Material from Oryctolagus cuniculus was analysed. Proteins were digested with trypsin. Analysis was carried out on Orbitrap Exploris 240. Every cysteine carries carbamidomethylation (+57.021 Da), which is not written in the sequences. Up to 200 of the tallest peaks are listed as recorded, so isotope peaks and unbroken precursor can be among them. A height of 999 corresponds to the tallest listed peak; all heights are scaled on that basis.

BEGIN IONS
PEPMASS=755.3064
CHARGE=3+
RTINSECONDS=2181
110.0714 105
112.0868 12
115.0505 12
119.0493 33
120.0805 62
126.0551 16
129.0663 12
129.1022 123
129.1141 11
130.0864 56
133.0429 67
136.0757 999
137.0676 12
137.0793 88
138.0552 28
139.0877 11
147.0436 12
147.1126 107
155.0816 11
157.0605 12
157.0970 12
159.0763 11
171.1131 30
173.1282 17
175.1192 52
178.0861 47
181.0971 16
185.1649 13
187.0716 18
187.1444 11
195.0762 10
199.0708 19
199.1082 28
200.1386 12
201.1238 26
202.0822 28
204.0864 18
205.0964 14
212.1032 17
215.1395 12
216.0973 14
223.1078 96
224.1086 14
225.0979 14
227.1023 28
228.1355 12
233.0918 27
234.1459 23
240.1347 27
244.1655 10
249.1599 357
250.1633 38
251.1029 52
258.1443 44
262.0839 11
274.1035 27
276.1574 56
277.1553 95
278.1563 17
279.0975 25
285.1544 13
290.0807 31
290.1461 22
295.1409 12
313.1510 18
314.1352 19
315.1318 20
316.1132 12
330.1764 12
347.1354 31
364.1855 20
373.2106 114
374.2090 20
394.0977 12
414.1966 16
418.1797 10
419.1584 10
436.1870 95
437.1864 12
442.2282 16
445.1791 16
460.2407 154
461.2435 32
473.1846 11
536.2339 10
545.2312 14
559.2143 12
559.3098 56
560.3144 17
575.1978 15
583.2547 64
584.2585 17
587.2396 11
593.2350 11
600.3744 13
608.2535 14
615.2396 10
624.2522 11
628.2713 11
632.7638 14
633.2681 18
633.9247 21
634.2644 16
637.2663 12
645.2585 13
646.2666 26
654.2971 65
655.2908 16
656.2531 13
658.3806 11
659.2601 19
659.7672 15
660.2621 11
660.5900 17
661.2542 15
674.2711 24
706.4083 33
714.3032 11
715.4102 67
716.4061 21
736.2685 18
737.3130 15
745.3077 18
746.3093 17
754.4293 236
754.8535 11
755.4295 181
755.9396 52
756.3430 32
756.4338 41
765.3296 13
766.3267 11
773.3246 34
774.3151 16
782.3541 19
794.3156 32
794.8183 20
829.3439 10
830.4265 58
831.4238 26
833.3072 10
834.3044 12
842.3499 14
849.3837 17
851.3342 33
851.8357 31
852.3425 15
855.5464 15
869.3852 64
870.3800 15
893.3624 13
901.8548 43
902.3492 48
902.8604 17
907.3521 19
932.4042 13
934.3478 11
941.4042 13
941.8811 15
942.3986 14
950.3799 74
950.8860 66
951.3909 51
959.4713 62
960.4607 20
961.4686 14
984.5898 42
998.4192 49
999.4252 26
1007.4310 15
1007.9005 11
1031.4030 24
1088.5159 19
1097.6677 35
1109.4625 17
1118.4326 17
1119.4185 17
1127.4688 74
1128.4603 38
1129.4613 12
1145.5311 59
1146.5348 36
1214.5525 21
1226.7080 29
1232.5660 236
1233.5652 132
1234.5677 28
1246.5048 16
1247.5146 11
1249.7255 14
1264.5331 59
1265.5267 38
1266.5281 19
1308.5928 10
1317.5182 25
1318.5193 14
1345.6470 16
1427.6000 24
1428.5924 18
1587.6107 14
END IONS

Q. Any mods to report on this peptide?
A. Modifications to report: none.

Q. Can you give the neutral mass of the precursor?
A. 2262.897 Da; that is (m/z − 1.00728) times 3.

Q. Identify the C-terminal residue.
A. The residue is lysine (K).

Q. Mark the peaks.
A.
y1: 147.11
y2: 276.16
y3: 436.19
y4: 583.25
y5: 654.30
y6: 782.35
y7: 869.39
y8: 998.42
y9: 1127.47
y10: 1264.53
y10++: 632.76
y11: 1427.60
y11++: 714.30
y12: 1587.61
y12++: 794.32
y13++: 851.33
y14++: 901.85
y15++: 950.38
y15+++: 633.92
b2: 251.10
y1-H2O: 129.10
y1-NH3: 130.09
y2-H2O: 258.14
y3-H2O: 418.18
y3-NH3: 419.16
y5-NH3: 637.27
y6-NH3: 765.33
y9-H2O: 1109.46
y10-H2O: 1246.50
y10-NH3++: 624.25
y14-NH3++: 893.36
y15-NH3++: 941.88
b2-H2O: 233.09
b3-H2O: 347.14
b4-NH3: 445.18
b5-H2O: 545.23
b9-H2O: 1119.42
a2: 223.11
internal PT-CO: 171.11
internal PT-H2O: 181.10
internal PT: 199.11
internal SN: 202.08
internal NP: 212.10
internal TN: 216.10
internal CE-CO: 262.08
internal CE: 290.08
internal NPT-H2O: 295.14
internal NPT: 313.15
internal PTNC: 473.18
internal YHEE: 559.21
immonium H: 110.07
immonium F: 120.08
immonium C(cam): 133.04
immonium Y: 136.08
immonium Y M+1: 137.08
a2 M+1: 224.11
y3 M+1: 437.19
y4 M+1: 584.26
y10++ M+1: 633.27
y15+++ M+1: 634.26
y6-NH3 M+1: 766.33
y12++ M+1: 794.82
y13++ M+1: 851.84
y13++ M+2: 852.34
y14++ M+1: 902.35
y15++ M+1: 950.89
y15++ M+2: 951.39
y8 M+1: 999.43
y10-H2O M+1: 1247.51
y10 M+1: 1265.53
y10 M+2: 1266.53
y11 M+1: 1428.59

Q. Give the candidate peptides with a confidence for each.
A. YSNPTNCYHEESQAFCEK [very high, 99%]